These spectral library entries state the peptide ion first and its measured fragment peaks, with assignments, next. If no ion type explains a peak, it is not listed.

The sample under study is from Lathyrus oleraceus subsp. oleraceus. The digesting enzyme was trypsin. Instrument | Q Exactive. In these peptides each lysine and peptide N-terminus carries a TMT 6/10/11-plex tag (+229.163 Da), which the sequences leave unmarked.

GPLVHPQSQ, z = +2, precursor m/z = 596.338
110.072,49.1 [imm(H)]
147.076,8.3 [y1]
198.124,16.5 [internal PQ-CO]
216.098,6.3 [y2-H2O]
217.082,3.0 [y2-NH3]
226.118,50.3 [internal PQ]
230.170,20.6 [intact tag]
235.119,7.4 [internal HP]
259.197,3.5 [a1]
287.192,19.8 [b1]
295.140,3.3 [internal PQS-H2O]
313.150,17.4 [internal PQS]
344.156,11.4 [y3-H2O]
384.244,7.4 [b2]
441.209,3.3 [y4-H2O]
442.193,7.2 [y4-NH3]
459.220,11.9 [y4]
469.334,54.6 [a3]
479.787,3.8 [b7++]
497.329,100.0 [b3]
705.460,23.6 [a5]
733.455,45.4 [b5]
Reliability: 98%

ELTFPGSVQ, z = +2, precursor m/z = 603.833
120.081,21.4 [imm(F)]
147.076,57.6 [y1]
155.081,14.1 [internal PG]
224.103,32.2 [internal PGS-H2O]
230.170,36.6 [intact tag]
242.113,13.5 [internal PGS]
246.145,9.8 [y2]
331.218,12.9 [a1]
359.213,50.3 [b1]
444.302,12.7 [a2]
472.297,46.3 [b2]
545.350,14.6 [a3]
555.334,39.6 [b3-H2O]
573.345,100.0 [b3]
692.418,33.5 [a4]
702.402,27.7 [b4-H2O]
720.413,65.1 [b4]
874.486,13.7 [b6]
933.525,9.4 [a7]
943.510,13.5 [b7-H2O]
961.523,8.0 [b7]
Reliability: 99%